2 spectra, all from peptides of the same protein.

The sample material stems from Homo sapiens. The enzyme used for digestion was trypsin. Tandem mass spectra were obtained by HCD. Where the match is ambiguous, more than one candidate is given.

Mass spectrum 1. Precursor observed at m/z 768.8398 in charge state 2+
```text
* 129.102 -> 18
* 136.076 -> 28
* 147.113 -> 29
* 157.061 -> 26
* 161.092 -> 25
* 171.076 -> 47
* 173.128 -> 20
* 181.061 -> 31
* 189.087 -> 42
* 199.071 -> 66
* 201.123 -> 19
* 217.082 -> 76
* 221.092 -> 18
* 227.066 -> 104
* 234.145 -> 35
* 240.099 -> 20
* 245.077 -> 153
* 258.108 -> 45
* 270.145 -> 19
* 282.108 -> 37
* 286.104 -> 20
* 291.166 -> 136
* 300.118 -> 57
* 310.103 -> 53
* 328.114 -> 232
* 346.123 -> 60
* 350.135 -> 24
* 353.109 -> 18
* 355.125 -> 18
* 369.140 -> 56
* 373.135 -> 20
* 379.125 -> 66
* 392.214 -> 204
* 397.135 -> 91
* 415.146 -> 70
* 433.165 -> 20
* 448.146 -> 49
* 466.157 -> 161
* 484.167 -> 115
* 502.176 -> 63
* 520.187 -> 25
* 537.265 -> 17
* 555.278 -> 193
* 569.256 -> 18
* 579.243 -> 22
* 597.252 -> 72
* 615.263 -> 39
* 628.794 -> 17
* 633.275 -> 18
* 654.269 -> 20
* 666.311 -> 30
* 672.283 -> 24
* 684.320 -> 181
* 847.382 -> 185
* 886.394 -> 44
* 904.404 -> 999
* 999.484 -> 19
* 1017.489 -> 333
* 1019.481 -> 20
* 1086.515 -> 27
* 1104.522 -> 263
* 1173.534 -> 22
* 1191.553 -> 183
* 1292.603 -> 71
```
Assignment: EN[Deamidated]TSSLGYEYTGSK (0.99)
Fragment ions: y8 904.404, y9 1017.489, y10 1104.522, b3-H2O 328.114, y4 392.214, y5 555.278, y7 847.382, y11 1191.553, y6 684.320, b2 245.077, y3 291.166, b2-H2O 227.066, a2 217.082, y12 1292.603, b4-H2O 415.146, b5-H2O 502.176, b3 346.123, internal-TS-H2O 171.076, y8-H2O 886.394, internal-TS 189.087, b6-H2O 615.263, y2 234.145, y6-H2O 666.311, y1 147.113, imm Y 136.076, y10-H2O 1086.515, b5 520.187, internal-TS-CO 161.092, internal-GYE 350.135, b7-H2O 672.283, y11-H2O 1173.534, internal-SL-CO 173.128, internal-SL 201.123, y9-H2O 999.484, y1-H2O 129.102, internal-GY 221.092, b6 633.275, y5-H2O 537.265

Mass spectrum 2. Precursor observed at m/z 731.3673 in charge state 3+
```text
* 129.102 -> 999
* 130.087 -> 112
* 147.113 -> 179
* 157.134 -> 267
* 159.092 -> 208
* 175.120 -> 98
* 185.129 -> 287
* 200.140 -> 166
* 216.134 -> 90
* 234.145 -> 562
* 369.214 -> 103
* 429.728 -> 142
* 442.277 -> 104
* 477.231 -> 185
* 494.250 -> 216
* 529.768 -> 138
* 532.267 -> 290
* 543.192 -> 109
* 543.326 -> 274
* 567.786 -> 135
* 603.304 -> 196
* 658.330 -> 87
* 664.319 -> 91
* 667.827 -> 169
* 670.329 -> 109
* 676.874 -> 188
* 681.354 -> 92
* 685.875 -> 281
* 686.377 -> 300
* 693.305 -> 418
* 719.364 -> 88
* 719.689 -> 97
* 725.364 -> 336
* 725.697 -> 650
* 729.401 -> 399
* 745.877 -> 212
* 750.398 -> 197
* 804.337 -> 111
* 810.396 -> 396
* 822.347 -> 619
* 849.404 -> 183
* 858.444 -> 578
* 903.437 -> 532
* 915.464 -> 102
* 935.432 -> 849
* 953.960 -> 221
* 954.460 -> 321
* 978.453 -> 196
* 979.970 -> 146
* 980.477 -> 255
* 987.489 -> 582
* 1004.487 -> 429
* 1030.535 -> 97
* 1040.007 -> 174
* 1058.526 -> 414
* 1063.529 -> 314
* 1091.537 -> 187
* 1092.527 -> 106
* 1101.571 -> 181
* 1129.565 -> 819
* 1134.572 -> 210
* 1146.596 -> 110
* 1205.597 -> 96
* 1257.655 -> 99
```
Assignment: RLATTWEEAAKLESENESK (0.99)
Fragment ions: y1-H2O 129.102, y8 935.432, b10 1129.565, p-NH3(3+) 725.697, y7 822.347, b8 987.489, b7 858.444, y2 234.145, y6 693.305, b9 1058.526, b6 729.401, p-H2O(3+) 725.364, y9 1063.529, b12(2+) isotope 686.377, y9(2+) 532.267, internal-LA 185.129, b12(2+) 685.875, b5 543.326, internal-LA-CO 157.134, b17(2+) isotope 980.477, b8(2+) 494.250, y10 1134.572, imm W 159.092, b13(2+) 750.398, y11(2+) 603.304, b12-H2O(2+) 676.874, y4 477.231, a10 1101.571, y1 147.113, y12(2+) 667.827, internal-AK 200.140, b17(2+) 979.970, b7(2+) 429.728, b9(2+) 529.768, y10(2+) 567.786, y1-NH3 130.087, y7-H2O 804.337, b4 442.277, b16(2+) 915.464, b11 1257.655, a9 1030.535, y11 1205.597, y2-H2O 216.134

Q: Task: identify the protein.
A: Solute carrier family 22 member 16 (SLC22A16, Q86VW1).

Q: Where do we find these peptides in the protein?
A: ENTSSLGYEYTGSK (107-120), RLATTWEEAAKLESENESK (531-549).

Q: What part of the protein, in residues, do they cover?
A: 33 of 577 residues, which is 6%.